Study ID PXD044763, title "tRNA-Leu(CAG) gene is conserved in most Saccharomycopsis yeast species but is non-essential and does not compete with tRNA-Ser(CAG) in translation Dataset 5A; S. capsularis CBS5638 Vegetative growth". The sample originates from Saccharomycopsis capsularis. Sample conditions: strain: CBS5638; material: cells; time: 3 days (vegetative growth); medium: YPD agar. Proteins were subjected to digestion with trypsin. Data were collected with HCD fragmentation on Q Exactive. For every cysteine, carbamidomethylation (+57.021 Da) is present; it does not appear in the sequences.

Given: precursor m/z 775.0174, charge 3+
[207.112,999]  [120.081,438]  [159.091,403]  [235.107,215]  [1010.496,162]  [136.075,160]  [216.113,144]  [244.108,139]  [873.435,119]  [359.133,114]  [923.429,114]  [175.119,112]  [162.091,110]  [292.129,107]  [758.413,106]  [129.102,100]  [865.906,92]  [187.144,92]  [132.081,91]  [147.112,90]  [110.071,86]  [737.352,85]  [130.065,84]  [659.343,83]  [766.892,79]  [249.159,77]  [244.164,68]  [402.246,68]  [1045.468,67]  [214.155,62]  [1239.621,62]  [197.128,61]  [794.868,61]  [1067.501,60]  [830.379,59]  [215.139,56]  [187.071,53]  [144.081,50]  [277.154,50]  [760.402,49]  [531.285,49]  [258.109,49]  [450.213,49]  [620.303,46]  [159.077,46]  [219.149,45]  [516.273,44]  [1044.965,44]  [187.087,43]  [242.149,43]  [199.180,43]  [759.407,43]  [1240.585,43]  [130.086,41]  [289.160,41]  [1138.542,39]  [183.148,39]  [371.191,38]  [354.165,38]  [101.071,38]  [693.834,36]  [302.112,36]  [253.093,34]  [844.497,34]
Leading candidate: SFGWDAADSFTQHDVQELNR, probability 99%
Mods: none
Calculated mass: 2322.0301 Da
Error: +0.1 ppm
Share of listed intensity explained: 69%
Cleavages seen: 18 of 19
From protein: ubiquitinyl hydrolase 1 (DASC09_042220, A0AAV5QPW6)
Location: 394-413
Measured neutral mass: 2322.030 Da
Termini: one end was not made by the enzyme
Order not shown by the fragments: S1-F2
Annotated peaks: 101.071 imm(Q); 110.071 imm(H); 120.081 imm(F); 159.077 int DA-28; 159.091 imm(W); 175.119 y1; 187.071 int DA; 207.112 a2; 216.113 int GW-28; 235.107 b2; 244.108 int GW; 253.093 int HD; 258.109 int QE; 289.160 y2; 292.129 b3; 302.112 int WD; 359.133 int GWD; 371.191 y6-17^2; 402.246 y3; 531.285 y4; 620.303 y10^2; 659.343 y5; 693.834 y11^2; 737.352 y12^2; 758.413 y6; 794.868 y13^2; 830.379 y14^2; 865.906 y15^2; 873.435 y7; 923.429 y16^2; 1010.496 y8; 1044.965 y18^2; 1045.468 y18^2 iso1; 1138.542 y9